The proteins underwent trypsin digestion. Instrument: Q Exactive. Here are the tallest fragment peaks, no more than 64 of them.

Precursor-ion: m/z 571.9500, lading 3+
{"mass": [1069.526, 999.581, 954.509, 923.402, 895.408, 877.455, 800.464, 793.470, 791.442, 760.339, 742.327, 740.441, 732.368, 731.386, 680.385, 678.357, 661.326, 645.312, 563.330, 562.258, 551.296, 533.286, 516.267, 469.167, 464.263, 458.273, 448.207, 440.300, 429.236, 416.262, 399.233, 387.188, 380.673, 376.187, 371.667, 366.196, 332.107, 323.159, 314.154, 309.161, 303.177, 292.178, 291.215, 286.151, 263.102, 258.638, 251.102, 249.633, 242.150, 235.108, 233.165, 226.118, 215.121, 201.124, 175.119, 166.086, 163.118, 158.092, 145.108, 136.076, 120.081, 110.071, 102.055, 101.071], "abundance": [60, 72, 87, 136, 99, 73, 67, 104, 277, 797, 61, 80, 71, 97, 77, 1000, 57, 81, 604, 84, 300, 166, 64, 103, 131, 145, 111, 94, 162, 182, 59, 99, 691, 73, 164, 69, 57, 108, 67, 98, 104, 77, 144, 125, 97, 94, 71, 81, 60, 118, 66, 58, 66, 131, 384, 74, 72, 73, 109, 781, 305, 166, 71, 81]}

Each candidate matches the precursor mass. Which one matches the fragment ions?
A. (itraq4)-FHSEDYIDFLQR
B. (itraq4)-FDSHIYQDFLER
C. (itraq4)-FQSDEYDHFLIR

Option A.

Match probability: 0.99
Fragment assignments: 678.357 y5; 760.339 b5; 136.076 imm. Y; 380.673 b5²⁺; 563.330 y4; 175.119 y1; 120.081 imm. F; 791.442 y6; 416.262 y3; 110.071 imm. H; 371.667 b5-H2O²⁺; 429.236 b2; 923.402 b6; 286.151 y2-NH3; 235.108 int(DF-CO); 145.108 cleaved tag; 323.159 b4²⁺; 303.177 y2; 469.167 int(HSED); 895.408 a6; 263.102 int(DF); 258.638 b3²⁺; 954.509 y7; 645.312 b4; 101.071 imm. Q; 249.633 b3-H2O²⁺; 292.178 b1; 376.187 int(IDF); 158.092 y1-NH3; 102.055 imm. E; 314.154 b4-H2O²⁺; 215.121 b2²⁺; 516.267 b3; 742.327 b5-H2O; 242.150 int(LQ); 1069.526 y8; 399.233 y3-NH3; 332.107 int(SED); 661.326 y5-NH3